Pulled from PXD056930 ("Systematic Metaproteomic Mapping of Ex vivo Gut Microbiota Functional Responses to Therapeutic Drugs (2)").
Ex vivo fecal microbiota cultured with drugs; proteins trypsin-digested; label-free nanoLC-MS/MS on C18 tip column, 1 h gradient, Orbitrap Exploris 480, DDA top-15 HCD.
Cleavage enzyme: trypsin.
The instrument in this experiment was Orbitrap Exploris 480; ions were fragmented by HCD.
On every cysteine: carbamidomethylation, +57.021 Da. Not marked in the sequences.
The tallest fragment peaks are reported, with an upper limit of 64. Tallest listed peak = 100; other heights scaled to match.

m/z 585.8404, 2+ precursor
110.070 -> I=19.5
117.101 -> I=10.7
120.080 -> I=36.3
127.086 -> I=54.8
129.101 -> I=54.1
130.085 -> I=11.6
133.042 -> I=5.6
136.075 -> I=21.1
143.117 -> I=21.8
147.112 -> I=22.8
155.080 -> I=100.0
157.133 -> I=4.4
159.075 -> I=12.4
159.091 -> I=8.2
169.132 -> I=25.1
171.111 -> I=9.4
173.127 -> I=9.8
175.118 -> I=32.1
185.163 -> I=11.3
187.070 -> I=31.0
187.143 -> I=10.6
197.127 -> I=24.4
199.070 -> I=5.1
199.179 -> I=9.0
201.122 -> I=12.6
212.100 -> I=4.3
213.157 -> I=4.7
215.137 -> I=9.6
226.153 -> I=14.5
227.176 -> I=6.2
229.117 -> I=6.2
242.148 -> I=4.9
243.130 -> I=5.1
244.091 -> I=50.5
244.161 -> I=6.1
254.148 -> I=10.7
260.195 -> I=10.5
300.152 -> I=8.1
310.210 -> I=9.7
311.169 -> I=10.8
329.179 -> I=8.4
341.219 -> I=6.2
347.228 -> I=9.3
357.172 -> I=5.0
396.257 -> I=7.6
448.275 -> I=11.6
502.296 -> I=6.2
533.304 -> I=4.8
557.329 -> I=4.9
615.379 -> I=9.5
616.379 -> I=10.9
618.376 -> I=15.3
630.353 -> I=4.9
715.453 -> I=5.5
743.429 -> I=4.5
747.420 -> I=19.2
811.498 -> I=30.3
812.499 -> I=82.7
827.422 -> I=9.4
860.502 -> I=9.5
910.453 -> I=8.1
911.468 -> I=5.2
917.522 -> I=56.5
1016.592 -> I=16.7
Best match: GPVGLEGLTSLK
Certainty: 99%
Close rivals: none found
PTMs: none
Chemical formula: C52H91N13O17
Theoretical neutral mass: 1169.6656 Da
Precursor mass error: +0.6 ppm
Matched intensity: 41%
Observed mass: 1169.666 Da
Assignments:
155.080	b2
917.522	y9
127.086	a2
129.101	y1-H2O
147.112	y1
747.420	y7
1016.592	y10
618.376	y6
226.153	a3
130.085	y1-NH3
448.275	y4
311.169	b4
254.148	b3
260.195	y2
860.502	y8
347.228	y3
300.152	internal GLE
911.468	b10
557.329	y11 2+
Another precursor seems to contribute: DAGIPVIIVDR, 2+, precursor 584.34. Ions: y1 175.118, b2 187.070, b3 244.091, b4 357.172, y4 502.296, y5 615.379, y7 811.498